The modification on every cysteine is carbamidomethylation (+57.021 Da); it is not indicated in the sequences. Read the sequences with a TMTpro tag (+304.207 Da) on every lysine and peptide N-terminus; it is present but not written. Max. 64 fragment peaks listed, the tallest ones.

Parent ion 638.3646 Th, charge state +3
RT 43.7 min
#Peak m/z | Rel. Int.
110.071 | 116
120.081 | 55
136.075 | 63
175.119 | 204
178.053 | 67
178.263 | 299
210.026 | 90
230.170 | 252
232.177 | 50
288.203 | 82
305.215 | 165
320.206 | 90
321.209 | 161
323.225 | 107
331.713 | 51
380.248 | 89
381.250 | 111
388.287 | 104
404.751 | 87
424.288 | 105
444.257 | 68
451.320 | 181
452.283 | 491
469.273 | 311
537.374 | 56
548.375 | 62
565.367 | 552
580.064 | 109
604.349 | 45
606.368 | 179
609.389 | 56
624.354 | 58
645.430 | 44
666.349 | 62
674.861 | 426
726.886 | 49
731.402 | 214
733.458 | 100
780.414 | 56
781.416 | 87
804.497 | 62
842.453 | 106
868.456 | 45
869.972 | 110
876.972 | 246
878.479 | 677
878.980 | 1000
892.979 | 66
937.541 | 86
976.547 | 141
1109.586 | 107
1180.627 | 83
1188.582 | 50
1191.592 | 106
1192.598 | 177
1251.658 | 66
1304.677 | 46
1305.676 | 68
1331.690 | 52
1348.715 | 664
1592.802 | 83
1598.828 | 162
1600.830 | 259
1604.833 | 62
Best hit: FLPAAGDENSKR
Estimated confidence: 99%
Chemical formula: C72[13C]14H139N19[15N]4O25 | Intensity explained: 41% | Species: Mus musculus | Residues whose order the peaks leave open: G6-D7, N9-K11
What each peak is: 175.12 -> y1, 404.75 -> y4^2, 937.54 -> y5, 469.27 -> y5^2, 1109.59 -> y7, 1180.63 -> y8, 1251.66 -> y9, 1348.72 -> y10, 674.86 -> y10^2, 731.40 -> y11^2, 452.28 -> b1, 565.37 -> b2, 733.46 -> b4, 804.50 -> b5, 976.55 -> b7, 1331.69 -> y10-17, 666.35 -> y10-17^2, 424.29 -> a1, 537.37 -> a2, 120.08 -> immonium F, 305.22 -> whole tag

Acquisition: Derived from Mus musculus. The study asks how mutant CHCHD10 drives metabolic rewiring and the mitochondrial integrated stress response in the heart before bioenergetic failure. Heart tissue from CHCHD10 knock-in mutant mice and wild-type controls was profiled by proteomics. Sample details: material: heart. The peptides come from proteins digested with trypsin. Mass spectrometer: Orbitrap Fusion Lumos. Fragmentation method: HCD.